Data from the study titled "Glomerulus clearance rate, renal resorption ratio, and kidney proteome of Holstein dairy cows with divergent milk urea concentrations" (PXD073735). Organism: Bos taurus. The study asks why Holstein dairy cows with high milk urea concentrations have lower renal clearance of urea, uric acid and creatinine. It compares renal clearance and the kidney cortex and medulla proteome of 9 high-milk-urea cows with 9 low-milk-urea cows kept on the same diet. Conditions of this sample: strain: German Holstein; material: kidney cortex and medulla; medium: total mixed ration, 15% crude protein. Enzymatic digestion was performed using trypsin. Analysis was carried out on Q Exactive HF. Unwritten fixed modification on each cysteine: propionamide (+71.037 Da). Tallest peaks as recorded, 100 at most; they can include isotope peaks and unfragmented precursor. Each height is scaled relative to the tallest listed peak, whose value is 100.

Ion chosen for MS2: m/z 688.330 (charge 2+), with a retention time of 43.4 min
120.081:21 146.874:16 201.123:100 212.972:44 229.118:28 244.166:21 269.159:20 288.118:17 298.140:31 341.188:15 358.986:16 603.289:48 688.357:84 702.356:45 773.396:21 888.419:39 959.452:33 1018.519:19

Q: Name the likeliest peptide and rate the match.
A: DLSTADAVMNNPK, 99%

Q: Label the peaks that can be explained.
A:
| m/z | ion |
|---|---|
| 201.123 | a2 |
| 229.118 | b2 |
| 244.166 | y2 |
| 288.118 | internal TAD |
| 298.140 | b3-H2O |
| 603.289 | y5 |
| 702.356 | y6 |
| 773.396 | y7 |
| 888.419 | y8 |
| 959.452 | y9 |